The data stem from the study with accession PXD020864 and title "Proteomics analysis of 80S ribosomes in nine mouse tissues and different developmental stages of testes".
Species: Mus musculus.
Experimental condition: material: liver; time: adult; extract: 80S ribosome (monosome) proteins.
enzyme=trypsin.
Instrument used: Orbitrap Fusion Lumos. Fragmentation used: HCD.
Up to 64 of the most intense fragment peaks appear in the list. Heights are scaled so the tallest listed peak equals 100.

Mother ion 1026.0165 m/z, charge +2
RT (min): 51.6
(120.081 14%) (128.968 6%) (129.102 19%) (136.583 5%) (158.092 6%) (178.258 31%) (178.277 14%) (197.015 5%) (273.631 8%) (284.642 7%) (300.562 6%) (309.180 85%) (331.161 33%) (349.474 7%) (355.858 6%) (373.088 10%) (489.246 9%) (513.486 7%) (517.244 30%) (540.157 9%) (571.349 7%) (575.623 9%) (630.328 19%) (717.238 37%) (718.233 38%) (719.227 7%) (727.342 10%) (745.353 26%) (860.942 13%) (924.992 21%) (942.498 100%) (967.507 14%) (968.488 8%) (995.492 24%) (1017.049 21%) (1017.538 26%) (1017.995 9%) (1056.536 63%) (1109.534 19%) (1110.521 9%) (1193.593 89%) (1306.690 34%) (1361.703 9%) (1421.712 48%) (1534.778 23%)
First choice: SDKWIDIHNPATNEVVGR
Est. probability: 90%
Modified residues: none | Calculated monoisotopic mass: 2050.0232 Da | Error: -2.3 ppm | Explained intensity: 57% | Backbone bonds with an ion: 8 of 17 | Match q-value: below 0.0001 | Protein: Methylmalonate-semialdehyde/malonate-semialdehyde dehydrogenase [acylating], mitochondrial (Aldh6a1, Q9EQ20) | Taxon: Mus musculus | Order not shown by the fragments: S1-D2, P10-R18
Peak identities:
942.498  y9
1193.593  y11
1056.536  y10
1421.712  y13
1306.690  y12
331.161  b3
517.244  b4
745.353  b6
995.492  b8
1534.778  y14
924.992  y16++
1109.534  b9
630.328  b5
860.942  y15++
727.342  b6-H2O
489.246  a4
158.092  y1-NH3